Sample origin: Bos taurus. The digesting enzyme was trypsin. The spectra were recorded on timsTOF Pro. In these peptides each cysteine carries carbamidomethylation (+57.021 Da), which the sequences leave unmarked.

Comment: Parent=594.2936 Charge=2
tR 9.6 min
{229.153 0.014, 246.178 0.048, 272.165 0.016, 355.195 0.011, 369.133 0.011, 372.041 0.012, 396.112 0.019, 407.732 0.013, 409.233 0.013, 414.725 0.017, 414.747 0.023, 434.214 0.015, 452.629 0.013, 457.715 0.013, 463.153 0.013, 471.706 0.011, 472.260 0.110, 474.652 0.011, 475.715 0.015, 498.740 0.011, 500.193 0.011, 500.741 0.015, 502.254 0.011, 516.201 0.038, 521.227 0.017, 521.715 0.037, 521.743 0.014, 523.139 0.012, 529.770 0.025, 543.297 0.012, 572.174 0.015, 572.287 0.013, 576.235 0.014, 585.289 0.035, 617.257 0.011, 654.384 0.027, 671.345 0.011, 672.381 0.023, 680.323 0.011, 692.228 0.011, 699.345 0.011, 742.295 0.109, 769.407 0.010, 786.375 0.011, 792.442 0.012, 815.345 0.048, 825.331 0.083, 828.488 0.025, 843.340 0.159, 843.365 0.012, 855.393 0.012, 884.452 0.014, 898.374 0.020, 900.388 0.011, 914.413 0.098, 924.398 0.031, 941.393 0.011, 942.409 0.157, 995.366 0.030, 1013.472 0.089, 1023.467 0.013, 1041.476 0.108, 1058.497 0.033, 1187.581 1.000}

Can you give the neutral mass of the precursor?
Mass (neutral) 1186.573 Da, computed as (m/z − 1.00728) × 2.

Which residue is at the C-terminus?
The residue is lysine (K).

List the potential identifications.
EDDRPETVVK, secure

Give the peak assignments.
229.153 (y2-17), 246.178 (y2), 414.747 (y7^2), 471.706 (b8^2), 472.260 (y8^2), 516.201 (b4), 529.770 (y9^2), 585.289 (precursor-18^2), 672.381 (y6), 742.295 (b6), 815.345 (a7), 825.331 (b7-18), 828.488 (y7), 843.340 (b7), 914.413 (a8), 924.398 (b8-18), 942.409 (b8), 1023.467 (b9-18), 1041.476 (b9), 1187.581 (precursor)

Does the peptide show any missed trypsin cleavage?
None.

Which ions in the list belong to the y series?
y2, y6, y7, y8 and y9.